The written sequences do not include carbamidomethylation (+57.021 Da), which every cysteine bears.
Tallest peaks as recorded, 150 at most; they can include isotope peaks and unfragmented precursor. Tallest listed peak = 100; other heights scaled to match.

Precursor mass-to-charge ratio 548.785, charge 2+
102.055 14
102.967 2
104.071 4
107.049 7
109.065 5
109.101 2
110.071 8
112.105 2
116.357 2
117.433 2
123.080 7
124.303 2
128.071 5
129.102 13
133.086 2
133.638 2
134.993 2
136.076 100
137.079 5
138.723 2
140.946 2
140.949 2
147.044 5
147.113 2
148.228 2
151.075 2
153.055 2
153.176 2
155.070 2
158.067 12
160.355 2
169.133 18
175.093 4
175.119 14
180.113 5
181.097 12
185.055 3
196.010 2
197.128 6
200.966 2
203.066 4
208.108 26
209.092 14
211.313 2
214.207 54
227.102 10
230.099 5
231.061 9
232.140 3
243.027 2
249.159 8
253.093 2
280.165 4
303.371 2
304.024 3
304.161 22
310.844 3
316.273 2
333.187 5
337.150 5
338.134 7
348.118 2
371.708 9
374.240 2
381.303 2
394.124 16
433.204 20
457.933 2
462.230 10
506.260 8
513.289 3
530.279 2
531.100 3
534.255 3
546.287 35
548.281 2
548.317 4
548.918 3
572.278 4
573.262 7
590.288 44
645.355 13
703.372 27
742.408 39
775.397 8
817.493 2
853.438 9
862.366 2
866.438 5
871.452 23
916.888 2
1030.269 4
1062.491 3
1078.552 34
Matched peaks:
175.119: y1 +R
304.161: y2 +E
433.204: y3 +E
546.287: y4 +L
645.355: y5 +V
742.408: y6 +P
371.708: y6++
871.452: y7 +E
853.438: y7-H2O
208.108: b2-H2O
209.092: b2-NH3
337.150: b3-H2O
338.134: b3-NH3
534.255: b5-NH3
775.397: b7-H2O
102.055: immonium E
Candidate sequences:
#1 QPEPVLEER: secure
Mods: none | Chemical formula: C47H77N13O17 | Intensity explained: 31% | Bond coverage: 7 of 8 | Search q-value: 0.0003 | Source protein: Slr1220 protein (slr1220, P73463) | Protein positions: 216-224 | Precursor neutral mass: 1095.555 Da

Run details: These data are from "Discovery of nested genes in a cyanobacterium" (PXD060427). Species of origin: Synechocystis sp. PCC 6803. Experimental condition: strain: PCC 6803; material: cells; genotype: wild type with plasmid pVZ322S expressing Slr1079-3xFLAG; treatment: bait: Slr1079-3xFLAG; time: 24 h after rhamnose induction; medium: CD medium (high-density cultivation); extract: anti-FLAG co-immunoprecipitation eluate. The digest was prepared with trypsin. Spectra were acquired on Q Exactive HF. Fragment peaks have been charge-reduced to 1+ wherever their charge could be determined.